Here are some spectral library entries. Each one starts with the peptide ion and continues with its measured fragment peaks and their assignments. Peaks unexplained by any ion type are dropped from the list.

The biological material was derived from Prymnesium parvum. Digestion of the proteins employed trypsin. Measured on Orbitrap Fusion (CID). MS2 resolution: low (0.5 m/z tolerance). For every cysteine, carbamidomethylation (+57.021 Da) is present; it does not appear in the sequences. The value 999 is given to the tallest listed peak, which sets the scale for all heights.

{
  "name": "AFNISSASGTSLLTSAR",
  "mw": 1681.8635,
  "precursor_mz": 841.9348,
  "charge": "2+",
  "peak_mz": [333.24,434.24,446.22,515.26,547.44,602.38,673.33,691.41,692.27,732.91,761.39,778.40,833.32,848.44,905.51,906.52,992.54,993.43,1063.59,1064.55,1150.60,1151.51,1231.57,1237.73,1249.63,1350.74,1351.83],
  "abundance": [428,583,230,181,221,104,165,350,117,103,145,554,728,277,722,325,999,203,241,180,226,164,151,537,256,328,107],
  "label": ["y3","y4","b4","b5-H2O","y5","b6-H2O","b7-H2O","b7","b7 isotope","y15^2+","b8-NH3","b8","precursor-H2O^2+","y8","y9","y9 isotope","y10","y10 isotope","y11","y11 isotope","y12","y12 isotope","b13-H2O","y13","b13","y14","y14 isotope"]
}
Chance of being right: 99%

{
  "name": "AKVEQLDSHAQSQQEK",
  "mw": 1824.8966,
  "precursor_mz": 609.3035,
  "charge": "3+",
  "peak_mz": [200.17,521.70,540.26,579.26,619.25,699.77,747.39,764.40,784.44,813.89,818.47],
  "abundance": [298,930,135,163,128,94,98,228,801,999,178],
  "label": ["b2","y9^2+","b10^2+","y10^2+","y5","y12^2+","y6","y13^2+","b7","y14^2+","y7"]
}
Chance of being right: 99%

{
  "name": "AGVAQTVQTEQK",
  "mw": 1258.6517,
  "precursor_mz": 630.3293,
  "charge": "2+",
  "peak_mz": [228.19,271.17,299.22,386.20,404.28,410.23,427.22,505.30,510.27,516.88,528.35,609.40,616.31,621.40,732.37,737.47,755.47,833.51,834.36,957.58,961.51,962.46,985.61,1113.52,1114.61],
  "abundance": [119,105,167,151,161,89,221,461,122,119,104,205,325,999,217,83,235,457,210,104,375,189,113,107,107],
  "label": ["b3","a4","b4","y3-H2O","y3","b5-NH3","b5","y4","b6-H2O","y9^2+","b6","b7-H2O","y5-NH3","precursor-H2O^2+","y6","b8-H2O","b8","y7","y7 isotope","a10","y8","y8 isotope","b10","b11","y10-NH3"]
}
Chance of being right: 99%

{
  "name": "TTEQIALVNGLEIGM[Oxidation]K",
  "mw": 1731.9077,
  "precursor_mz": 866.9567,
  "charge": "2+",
  "peak_mz": [351.15,464.28,555.31,573.34,593.40,644.33,706.39,739.34,757.40,763.43,764.48,856.49,857.94,877.49,878.31,953.57,970.52,976.65,1089.75,1090.61,1160.66,1161.68,1382.69],
  "abundance": [242,238,156,302,242,300,123,303,304,306,198,755,799,999,214,128,168,384,372,118,503,190,211],
  "label": ["y3","y4","b5-H2O","b5","y5","b6","y6","b7-H2O","b7","y7","y7 isotope","b8","precursor-H2O^2+","y8","y8 isotope","b9-NH3","b9","y9","y10","y10 isotope","y11","y11 isotope","b13"]
}
Chance of being right: 99%

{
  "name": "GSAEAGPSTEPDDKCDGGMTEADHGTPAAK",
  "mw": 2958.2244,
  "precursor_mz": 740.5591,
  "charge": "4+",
  "peak_mz": [272.21,327.11,345.15,398.15,399.00,416.18,417.16,455.11,473.22,544.31,848.99,872.62,887.27,915.57,1099.49],
  "abundance": [41,63,87,131,34,194,35,111,138,28,999,215,42,107,25],
  "label": ["y3-NH3","b4-H2O","b4","b5-H2O","b5-H2O isotope","b5","b5 isotope","b6-H2O","b6","y6","y25^3+","y26^3+","b10","y27^3+","b12"]
}
Chance of being right: 99%